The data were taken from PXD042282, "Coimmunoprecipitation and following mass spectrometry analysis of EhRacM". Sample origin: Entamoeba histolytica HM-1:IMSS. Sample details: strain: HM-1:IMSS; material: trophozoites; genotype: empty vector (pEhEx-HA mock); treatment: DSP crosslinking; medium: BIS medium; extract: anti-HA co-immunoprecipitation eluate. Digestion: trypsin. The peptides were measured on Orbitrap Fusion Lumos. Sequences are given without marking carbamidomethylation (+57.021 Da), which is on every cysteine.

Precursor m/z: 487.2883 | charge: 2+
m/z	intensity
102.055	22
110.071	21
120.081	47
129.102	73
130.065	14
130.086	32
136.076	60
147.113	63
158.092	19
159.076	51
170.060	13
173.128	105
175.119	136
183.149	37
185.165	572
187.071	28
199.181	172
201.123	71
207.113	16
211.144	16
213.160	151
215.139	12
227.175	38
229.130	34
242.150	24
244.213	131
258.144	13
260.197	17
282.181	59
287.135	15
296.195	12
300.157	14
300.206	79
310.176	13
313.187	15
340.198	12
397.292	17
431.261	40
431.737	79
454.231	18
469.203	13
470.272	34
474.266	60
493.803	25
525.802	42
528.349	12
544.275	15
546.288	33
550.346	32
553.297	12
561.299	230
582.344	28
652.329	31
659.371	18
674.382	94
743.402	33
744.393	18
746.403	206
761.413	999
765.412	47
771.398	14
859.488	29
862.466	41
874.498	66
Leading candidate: VISISGIER - 99%
Mods: none; Calculated mass: 972.5604 Da; Precursor mass error: +1.7 ppm; Bonds covered: 6 of 8; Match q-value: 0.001
Peak annotations: {"175.119": "y1 +R", "474.266": "y4 +GIE", "561.299": "y5 +S", "674.382": "y6 +I", "761.413": "y7 +S", "874.498": "y8 +I", "213.160": "b2 +VI", "158.092": "y1-NH3", "287.135": "y2-NH3", "544.275": "y5-NH3", "743.402": "y7-H2O", "744.393": "y7-NH3", "282.181": "b3-H2O", "185.165": "a2", "173.128": "int. IS-CO", "201.123": "int. IS", "258.144": "int. ISG", "300.157": "int. GIE", "102.055": "imm. E"}